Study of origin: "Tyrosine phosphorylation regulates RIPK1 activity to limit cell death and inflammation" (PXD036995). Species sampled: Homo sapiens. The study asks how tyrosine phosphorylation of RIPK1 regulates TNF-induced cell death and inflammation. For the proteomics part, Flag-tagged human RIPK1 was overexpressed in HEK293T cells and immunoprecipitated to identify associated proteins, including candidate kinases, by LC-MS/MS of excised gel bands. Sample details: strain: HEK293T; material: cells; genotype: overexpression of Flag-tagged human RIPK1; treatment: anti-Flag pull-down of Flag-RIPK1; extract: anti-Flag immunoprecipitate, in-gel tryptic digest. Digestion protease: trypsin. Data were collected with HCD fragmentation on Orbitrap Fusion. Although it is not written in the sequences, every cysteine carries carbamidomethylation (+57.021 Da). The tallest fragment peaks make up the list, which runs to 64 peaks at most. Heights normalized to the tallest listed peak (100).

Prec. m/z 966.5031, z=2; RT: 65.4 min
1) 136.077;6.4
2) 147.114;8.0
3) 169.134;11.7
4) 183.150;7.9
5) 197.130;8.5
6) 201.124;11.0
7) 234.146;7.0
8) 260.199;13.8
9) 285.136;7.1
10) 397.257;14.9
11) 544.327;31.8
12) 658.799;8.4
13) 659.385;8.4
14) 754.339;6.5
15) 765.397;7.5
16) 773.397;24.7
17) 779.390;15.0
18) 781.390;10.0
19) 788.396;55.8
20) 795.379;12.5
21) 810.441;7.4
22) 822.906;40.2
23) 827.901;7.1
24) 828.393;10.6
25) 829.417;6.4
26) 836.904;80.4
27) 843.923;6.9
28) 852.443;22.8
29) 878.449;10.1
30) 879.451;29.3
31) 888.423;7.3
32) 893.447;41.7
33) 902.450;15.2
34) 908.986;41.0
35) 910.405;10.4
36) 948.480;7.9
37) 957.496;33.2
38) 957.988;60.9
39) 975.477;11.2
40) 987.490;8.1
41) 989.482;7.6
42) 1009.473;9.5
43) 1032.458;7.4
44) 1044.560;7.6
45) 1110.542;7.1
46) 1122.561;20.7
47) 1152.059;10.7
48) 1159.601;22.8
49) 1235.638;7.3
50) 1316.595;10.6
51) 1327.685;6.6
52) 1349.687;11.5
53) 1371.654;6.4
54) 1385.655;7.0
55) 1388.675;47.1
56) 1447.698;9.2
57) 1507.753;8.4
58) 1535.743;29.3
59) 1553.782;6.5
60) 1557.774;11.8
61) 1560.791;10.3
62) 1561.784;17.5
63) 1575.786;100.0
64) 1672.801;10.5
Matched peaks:
147.114 → y1 +K
260.199 → y2 +I
397.257 → y3 +H
544.327 → y4 +F
773.397 → y6 +ND
910.405 → y7 +D(+21.98)
1009.473 → y8 +V
1122.561 → y9 +L
1235.638 → y10 +I
1349.687 → y11 +N
1575.786 → y13 +PE
788.396 → y13²⁺
852.443 → y14²⁺ +K
908.986 → y15²⁺ +L
810.441 → b7
1159.601 → b10 +LVD(+21.98)
1388.675 → b12 +ND
1535.743 → b13 +F
1672.801 → b14 +H
836.904 → b14²⁺
893.447 → b15²⁺ +I
1557.774 → y13-H2O
779.390 → y13-H2O²⁺
843.923 → y14-NH3²⁺
1371.654 → b12-NH3
827.901 → b14-H2O²⁺
828.393 → b14-NH3²⁺
201.124 → a2
1507.753 → a13
957.496 → prec-H2O²⁺
957.988 → prec-NH3²⁺
285.136 → int FH
Sequence: DLKPENILVDNDFHIK, carrying a sodium ion in place of a proton (+21.982 Da) at an undetermined site (0.90)
From protein: Receptor-interacting serine/threonine-protein kinase 1 (RIPK1, Q13546)
Protein positions: 138-153
Protein's organism: Homo sapiens
Precursor neutral mass: 1930.992 Da